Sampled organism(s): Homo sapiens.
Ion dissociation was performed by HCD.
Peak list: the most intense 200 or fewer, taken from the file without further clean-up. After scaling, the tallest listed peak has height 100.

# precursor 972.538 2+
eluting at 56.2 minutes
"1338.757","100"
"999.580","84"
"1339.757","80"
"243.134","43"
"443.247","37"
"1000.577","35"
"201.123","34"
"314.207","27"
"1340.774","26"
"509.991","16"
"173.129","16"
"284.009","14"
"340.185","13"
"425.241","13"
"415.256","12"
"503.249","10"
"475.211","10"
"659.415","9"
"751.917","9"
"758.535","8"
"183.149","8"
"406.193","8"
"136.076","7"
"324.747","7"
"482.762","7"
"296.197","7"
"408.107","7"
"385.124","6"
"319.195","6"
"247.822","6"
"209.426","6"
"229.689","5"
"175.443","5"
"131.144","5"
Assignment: SILEYPIEPSGVLGAVATK [probable]
Mods: none; Source protein: KH domain-containing RNA-binding protein QKI (QKI, Q96PU8); Residues: 299-317; Organism: Homo sapiens
Peak assignments: 136.076 Imm-Y, 173.129 a2, 201.123 b2, 243.134 int(LE), 296.197 b3-H2O, 314.207 b3, 319.195 y3, 340.185 int(PIE), 406.193 int(LEY), 415.256 a4, 425.241 b4-H2O, 443.247 b4, 503.249 int(LEYP), 659.415 y7, 999.580 y11, 1000.577 y11 isotope, 1338.757 y14, 1339.757 y14 isotope